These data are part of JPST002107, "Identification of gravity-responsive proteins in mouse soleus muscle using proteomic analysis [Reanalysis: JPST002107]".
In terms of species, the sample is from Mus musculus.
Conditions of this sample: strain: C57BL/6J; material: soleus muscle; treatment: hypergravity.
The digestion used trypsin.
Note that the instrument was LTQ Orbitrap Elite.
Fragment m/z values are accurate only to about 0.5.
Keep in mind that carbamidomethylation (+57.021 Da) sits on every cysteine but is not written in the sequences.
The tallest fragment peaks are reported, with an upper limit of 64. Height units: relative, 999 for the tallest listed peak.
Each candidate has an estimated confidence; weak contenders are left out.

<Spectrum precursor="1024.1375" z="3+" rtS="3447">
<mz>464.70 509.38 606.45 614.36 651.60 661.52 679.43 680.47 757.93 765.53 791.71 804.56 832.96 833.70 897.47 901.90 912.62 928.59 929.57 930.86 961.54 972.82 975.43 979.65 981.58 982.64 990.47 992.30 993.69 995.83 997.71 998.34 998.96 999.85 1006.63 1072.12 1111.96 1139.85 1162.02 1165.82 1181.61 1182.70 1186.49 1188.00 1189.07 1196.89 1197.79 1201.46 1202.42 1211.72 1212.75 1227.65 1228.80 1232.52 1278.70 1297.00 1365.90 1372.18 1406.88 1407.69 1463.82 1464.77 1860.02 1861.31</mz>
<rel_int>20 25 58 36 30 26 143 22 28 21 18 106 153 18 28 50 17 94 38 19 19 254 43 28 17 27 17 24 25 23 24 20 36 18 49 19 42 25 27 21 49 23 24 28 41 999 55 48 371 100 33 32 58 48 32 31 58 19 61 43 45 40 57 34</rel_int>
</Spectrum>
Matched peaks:
614.36,y6
928.59,y10
1211.72,y13
606.45,y13(2+)
804.56,y17(2+)
832.96,y18(2+)
1196.89,y25(2+)
1365.90,y29(2+)
679.43,b8
1278.70,b14
1406.88,b15
1463.82,b16
1860.02,b20
661.52,b8-H2O
680.47,b8 M+1
929.57,y10 M+1
1212.75,y13 M+1
1407.69,b15 M+1
1464.77,b16 M+1
Likeliest peptide: GLP[Oxidation]GPP[Oxidation]GAP[Oxidation]GPQGFQGPP[Oxidation]GEPGEP[Oxidation]GGSGPMGPR
Confidence: 0.35